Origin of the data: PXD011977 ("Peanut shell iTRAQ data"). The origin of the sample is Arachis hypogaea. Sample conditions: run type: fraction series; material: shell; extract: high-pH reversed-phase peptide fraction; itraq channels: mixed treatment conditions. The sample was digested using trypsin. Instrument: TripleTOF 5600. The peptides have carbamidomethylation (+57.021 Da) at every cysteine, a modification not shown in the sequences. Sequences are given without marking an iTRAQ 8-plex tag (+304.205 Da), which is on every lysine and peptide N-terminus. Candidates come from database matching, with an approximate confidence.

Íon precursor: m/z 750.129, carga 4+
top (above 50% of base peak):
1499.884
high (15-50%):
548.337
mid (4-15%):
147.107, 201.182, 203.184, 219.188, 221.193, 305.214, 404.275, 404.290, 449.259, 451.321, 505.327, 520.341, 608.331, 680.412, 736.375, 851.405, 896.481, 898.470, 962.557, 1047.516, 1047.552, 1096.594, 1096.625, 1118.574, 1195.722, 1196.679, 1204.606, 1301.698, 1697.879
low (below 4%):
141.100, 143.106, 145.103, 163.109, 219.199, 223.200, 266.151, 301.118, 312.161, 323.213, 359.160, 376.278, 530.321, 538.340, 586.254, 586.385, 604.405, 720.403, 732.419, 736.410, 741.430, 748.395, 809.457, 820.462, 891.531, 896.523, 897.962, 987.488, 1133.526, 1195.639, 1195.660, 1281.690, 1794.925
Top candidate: GSVPSTNGQAPPPATAAAAPVDQPQHAR
Assignment confidence: fairly confident, 90%
Mods: only the fixed ones
Elemental formula: C121[13C]7H205N40[15N]O42
Calculated monoisotopic mass: 2996.5371 Da
Precursor neutral mass: 2996.487 Da
Residues whose order the peaks leave open: G1-S2, P4-S5, T6-A10, P12-A18, P20-V21, P24-R28
What each peak is: 608.331 y5 | 736.375 y6 | 851.405 y7 | 1047.516 y9 | 1118.574 y10 | 1697.879 y17 | 1794.925 y18 | 897.962 y18++ | 449.259 b2 | 548.337 b3 | 732.419 b5 | 530.321 b3-H2O | 987.488 b8-NH3 | 520.341 a3 | 305.214 whole tag | 898.470 y18++ 13C